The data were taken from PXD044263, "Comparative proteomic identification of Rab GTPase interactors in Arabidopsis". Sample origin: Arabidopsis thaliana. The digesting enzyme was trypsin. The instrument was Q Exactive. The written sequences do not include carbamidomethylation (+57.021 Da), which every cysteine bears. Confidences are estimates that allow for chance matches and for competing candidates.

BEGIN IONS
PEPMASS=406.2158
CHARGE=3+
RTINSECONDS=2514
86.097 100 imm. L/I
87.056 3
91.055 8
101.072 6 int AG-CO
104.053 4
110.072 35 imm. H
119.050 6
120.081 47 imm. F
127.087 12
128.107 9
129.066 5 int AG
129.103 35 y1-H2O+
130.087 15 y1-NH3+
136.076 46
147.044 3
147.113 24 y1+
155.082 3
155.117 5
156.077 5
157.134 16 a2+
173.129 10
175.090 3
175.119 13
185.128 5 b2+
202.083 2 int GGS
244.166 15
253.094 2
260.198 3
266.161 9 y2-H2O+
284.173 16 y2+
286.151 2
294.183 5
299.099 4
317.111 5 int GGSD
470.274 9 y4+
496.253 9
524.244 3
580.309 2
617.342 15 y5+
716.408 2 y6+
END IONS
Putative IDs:
1. LAGGSDVFSVHK - 0.99
Error: +0.6 ppm | Bond coverage: 6 of 11 | Stretches of unproven order: L1-A2, G3-D6, S9-V10